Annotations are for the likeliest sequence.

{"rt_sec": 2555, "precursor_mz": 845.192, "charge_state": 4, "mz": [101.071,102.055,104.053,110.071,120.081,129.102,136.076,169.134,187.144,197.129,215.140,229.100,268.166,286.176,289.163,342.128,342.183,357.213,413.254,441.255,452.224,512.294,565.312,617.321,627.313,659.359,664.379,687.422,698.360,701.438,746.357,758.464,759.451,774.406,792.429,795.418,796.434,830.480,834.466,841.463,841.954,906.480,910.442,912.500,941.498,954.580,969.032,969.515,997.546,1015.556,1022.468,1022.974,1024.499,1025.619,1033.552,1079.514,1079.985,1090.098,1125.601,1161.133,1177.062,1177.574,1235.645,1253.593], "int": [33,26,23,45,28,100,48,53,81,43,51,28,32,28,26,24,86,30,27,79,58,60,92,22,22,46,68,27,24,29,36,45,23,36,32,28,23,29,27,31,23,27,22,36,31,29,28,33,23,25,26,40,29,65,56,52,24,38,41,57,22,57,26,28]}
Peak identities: y3+ (289.163) | y4+ (452.224) | y5+ (565.312) | y6+ (664.379) | y7+ (795.418) | y8+ (910.442) | y9+ (1024.499) | y12+ (1253.593) | y12++ (627.313) | y19++ (1022.468) | y22++ (1177.062) | b7+ (687.422) | b8+ (758.464) | b10+ (954.580) | b11+ (1025.619) | b20++ (997.546) | internal APV (268.166) | internal DLK (357.213) | immonium M (104.053) | immonium F (120.081) | immonium Y (136.076) | y19++ M+1 (1022.974) | y22++ M+1 (1177.574)
Interpretation: VKFAAGIAPVAPVIGDDLKMMGATNDMVLYGGR
Assignment confidence: fairly high
Elemental formula: C150H245N39O43S3
Theoretical neutral mass: 3376.7346 Da
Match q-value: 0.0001
Source protein: Methenyltetrahydromethanopterin cyclohydrolase (mch, Q6LY02)
Species: Methanococcus maripaludis
Neutral mass: 3376.739 Da
Residues whose order the peaks leave open: V1-I7, P9-V10, P12-I14, G15-M20, G22-T24, G31-R33

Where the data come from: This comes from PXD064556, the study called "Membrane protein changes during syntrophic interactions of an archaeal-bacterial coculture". The study's record names Nitratidesulfovibrio vulgaris str. Hildenborough and Methanococcus maripaludis S2. Sample conditions: treatment: monoculture; material: whole cells; medium: CCMA medium, anaerobic, 37 °C; time: stationary phase. Digest: trypsin. Fragmentation was carried out by HCD, with Orbitrap Exploris 480 as the instrument.